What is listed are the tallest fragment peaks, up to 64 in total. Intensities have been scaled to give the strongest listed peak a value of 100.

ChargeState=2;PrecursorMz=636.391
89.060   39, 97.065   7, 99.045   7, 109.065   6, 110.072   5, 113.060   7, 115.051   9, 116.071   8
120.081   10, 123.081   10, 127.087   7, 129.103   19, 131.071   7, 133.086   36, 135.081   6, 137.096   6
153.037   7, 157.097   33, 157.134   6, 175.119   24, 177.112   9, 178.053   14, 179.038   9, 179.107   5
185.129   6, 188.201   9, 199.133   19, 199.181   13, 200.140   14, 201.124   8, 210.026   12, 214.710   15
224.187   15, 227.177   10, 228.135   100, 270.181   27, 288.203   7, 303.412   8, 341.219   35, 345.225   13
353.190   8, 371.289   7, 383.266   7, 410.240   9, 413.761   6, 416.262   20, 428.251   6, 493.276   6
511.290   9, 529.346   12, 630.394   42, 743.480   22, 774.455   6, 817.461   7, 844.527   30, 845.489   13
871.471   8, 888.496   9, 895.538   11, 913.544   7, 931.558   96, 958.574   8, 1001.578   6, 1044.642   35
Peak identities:
175.12: y1 +R
288.20: y2 +I
345.23: y3 +G
416.26: y4 +A
529.35: y5 +I
630.39: y6 +T
743.48: y7 +L
844.53: y8 +T
931.56: y9 +S
1044.64: y10 +I
115.05: b1 +[Carbamyl]-A
228.14: b2 +I
341.22: b3 +I
428.25: b4 +S
413.76: y8-H2O^2
913.54: y9-H2O
410.24: b4-H2O
511.29: b5-H2O
200.14: a2
157.13: int. IA-CO
185.13: int. IA
199.18: int. II-CO
201.12: int. IS
227.18: int. II
Candidates:
- [Carbamyl]-AIISTLTIAGIR (confidence 0.85)
PTMs: carbamylation on the N-terminus
Molecular formula: C56H102N16O17
Monoisotopic mass: 1270.7609 Da
Taxon: Candidatus Nitrospira
Residues whose order the peaks leave open: none

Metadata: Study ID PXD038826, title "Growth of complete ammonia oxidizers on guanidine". Species sampled: Candidatus Nitrospira inopinata. The peptides result from digestion with trypsin. Mass spectrometer: Q Exactive HF. Fragmentation method: HCD.